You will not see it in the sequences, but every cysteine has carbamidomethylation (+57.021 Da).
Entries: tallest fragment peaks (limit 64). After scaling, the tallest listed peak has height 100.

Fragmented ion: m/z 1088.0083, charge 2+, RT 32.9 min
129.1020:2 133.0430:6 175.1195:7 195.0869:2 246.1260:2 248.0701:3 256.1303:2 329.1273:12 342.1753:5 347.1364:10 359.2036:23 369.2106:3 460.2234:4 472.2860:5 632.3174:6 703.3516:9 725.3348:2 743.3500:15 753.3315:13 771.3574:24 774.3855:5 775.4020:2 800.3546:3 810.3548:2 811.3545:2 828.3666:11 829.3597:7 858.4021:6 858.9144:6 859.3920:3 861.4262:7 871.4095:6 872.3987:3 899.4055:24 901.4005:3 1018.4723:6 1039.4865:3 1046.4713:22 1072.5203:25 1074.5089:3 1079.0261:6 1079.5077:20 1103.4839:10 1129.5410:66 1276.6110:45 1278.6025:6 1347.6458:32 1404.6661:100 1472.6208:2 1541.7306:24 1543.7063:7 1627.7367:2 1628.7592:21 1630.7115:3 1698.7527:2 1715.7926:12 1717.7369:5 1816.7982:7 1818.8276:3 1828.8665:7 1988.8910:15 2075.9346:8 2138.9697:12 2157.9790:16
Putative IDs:
- VSCISSHGAFGPNSAACLPSR (99%)
PTMs: only the fixed ones
Precursor error: +1.1 ppm
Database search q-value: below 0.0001
Taxon: Homo sapiens
Measured neutral mass: 2174.002 Da
Interpreted peaks: 175.1195: y1, 359.2036: y3, 472.2860: y4, 632.3174: y5, 703.3516: y6, 774.3855: y7, 861.4262: y8, 1072.5203: y10, 1129.5410: y11, 1276.6110: y12, 1347.6458: y13, 1404.6661: y14, 1541.7306: y15, 1628.7592: y16, 1715.7926: y17, 858.4021: y17(2+), 1828.8665: y18, 1988.8910: y19, 2075.9346: y20, 347.1364: b3, 460.2234: b4, 771.3574: b7, 828.3666: b8, 899.4055: b9, 1046.4713: b10, 1103.4839: b11, 1543.7063: b16, 1816.7982: b18, 342.1753: y3-NH3, 1698.7527: y17-NH3, 329.1273: b3-H2O, 753.3315: b7-H2O, 810.3548: b8-H2O, 743.3500: a7, 871.4095: a9, 1018.4723: a10, 1079.5077: p-NH3(2+), 195.0869: int(HG), 248.0701: int(SC), 133.0430: immonium C(cam)

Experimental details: Sample organism: Homo sapiens. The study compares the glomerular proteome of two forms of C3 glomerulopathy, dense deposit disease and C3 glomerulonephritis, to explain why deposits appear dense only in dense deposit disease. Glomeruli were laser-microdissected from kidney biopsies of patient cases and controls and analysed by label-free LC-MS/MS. Protease: trypsin.